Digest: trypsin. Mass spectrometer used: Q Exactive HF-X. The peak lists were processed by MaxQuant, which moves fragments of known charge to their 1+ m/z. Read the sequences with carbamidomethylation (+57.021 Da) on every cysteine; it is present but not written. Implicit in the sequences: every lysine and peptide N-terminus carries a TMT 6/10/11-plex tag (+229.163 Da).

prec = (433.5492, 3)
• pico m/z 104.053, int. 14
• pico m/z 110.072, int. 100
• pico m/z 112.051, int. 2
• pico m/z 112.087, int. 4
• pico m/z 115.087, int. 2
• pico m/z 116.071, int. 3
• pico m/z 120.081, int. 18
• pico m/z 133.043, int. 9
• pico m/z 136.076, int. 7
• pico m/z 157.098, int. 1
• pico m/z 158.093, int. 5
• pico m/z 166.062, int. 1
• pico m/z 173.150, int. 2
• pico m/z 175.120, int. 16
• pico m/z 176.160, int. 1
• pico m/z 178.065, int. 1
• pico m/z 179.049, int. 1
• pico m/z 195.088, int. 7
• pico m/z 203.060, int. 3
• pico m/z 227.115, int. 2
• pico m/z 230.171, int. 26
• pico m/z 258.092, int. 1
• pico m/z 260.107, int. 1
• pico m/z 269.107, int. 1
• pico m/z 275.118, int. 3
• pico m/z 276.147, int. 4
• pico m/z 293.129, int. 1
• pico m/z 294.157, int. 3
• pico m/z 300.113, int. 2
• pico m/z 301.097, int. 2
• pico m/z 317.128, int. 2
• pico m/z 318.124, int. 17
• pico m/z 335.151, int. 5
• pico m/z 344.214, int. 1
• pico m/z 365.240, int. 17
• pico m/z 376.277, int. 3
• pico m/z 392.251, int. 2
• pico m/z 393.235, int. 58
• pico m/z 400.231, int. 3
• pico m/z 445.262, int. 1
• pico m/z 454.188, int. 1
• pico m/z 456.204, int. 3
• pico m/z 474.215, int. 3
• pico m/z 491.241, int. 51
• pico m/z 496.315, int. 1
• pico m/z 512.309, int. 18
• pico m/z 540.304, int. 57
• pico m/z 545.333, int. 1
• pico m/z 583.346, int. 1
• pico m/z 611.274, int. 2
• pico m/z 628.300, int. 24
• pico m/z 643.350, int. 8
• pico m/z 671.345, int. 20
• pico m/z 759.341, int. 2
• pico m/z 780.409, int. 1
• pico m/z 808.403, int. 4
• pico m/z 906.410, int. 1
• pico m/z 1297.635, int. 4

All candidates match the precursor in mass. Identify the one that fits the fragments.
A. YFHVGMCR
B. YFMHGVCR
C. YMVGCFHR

(B)
Matching b and y ions: 6 for A, 10 for B and 3 for C.

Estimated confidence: near certain, 99%
Fragment assignments:
104.053,imm(M)
110.072,imm(H)
112.087,imm(R-NH3)
120.081,imm(F)
133.043,imm(C(cam))
136.076,imm(Y)
157.098,int. GV
158.093,y1-NH3
175.120,y1
195.088,int. HG
230.171,cleaved tag
260.107,int. VC
269.107,int. MH
294.157,int. HGV
317.128,int. GVC
318.124,y2-NH3
335.151,y2
365.240,a1
393.235,b1
454.188,int. HGVC
474.215,y4-NH3
491.241,y4
512.309,a2
540.304,b2
611.274,y5-NH3
628.300,y5
643.350,a3
671.345,b3
759.341,y6
780.409,a4
808.403,b4
906.410,y7